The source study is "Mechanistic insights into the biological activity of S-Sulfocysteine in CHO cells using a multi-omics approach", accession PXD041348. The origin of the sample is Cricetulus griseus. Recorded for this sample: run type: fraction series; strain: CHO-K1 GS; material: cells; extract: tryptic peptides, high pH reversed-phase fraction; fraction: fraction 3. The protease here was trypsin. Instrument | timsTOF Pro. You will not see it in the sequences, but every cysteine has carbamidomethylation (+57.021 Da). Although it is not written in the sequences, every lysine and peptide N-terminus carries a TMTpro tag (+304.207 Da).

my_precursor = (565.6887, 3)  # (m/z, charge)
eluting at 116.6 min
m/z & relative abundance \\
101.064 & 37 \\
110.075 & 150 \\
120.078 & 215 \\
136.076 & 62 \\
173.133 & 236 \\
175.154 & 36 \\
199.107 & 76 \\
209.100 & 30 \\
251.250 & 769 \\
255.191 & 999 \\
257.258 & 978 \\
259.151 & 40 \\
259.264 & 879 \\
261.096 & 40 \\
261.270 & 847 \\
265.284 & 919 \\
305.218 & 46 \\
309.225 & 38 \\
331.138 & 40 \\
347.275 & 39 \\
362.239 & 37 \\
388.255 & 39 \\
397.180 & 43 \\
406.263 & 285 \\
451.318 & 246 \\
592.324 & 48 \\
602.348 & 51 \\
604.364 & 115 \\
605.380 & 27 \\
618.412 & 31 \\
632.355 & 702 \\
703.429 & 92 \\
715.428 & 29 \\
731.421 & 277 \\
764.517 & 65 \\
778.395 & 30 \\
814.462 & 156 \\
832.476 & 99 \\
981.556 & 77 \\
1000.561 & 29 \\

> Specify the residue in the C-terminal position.
Lysine, written K.

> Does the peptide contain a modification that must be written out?
No reportable modification.

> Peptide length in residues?
A total of 10 residues.

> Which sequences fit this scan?
TPEVTVSIIK
Confidence: secure, 99%

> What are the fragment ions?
{"y1": 451.318, "y4": 764.517, "b1": 406.263, "b3": 632.355, "b4": 731.421, "b5": 832.476, "b5-H2O": 814.462, "b7-H2O": 1000.561, "a3": 604.364, "a4": 703.429}